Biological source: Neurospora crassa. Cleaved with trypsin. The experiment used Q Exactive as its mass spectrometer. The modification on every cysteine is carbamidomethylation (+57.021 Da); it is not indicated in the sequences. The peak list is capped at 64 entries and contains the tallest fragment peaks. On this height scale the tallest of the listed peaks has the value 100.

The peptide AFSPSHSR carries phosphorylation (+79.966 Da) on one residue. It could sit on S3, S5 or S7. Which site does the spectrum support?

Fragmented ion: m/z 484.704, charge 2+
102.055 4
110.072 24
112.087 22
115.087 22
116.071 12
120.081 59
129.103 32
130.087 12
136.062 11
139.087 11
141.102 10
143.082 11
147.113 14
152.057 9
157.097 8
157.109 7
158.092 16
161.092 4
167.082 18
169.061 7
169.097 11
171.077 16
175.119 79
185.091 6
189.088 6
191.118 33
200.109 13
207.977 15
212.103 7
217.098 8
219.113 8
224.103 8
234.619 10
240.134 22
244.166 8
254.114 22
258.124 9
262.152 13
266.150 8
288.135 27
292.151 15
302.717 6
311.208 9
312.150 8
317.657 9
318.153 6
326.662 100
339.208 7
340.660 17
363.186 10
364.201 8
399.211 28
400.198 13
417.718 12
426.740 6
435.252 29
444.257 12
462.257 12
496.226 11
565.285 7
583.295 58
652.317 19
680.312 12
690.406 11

The site that agrees with y5²⁺ at 292.151 and y5 at 583.295 is S3 and not S5. Placement on S3 fits y5²⁺ at 292.151, y3 at 399.211 and y5 at 583.295; placement on S7 does not. S3 carries the modification: AFS(+79.97)PSHSR.

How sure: 99%
Peak annotations: imm. H (110.072) | imm. R-NH3 (112.087) | imm. F (120.081) | int(PS-CO) (157.097) | y1-H2O (157.109) | y1-NH3 (158.092) | int(PS-H2O) (167.082) | y1 (175.119) | int(PS) (185.091) | a2 (191.118) | b2 (219.113) | y4-H2O²⁺ (234.619) | y2 (262.152) | b3-H3PO4 (288.135) | y5²⁺ (292.151) | y6-H3PO4²⁺ (326.662) | y3 (399.211) | y7-H3PO4²⁺ (400.198) | y5-H2O (565.285) | y5 (583.295) | y6-H3PO4 (652.317)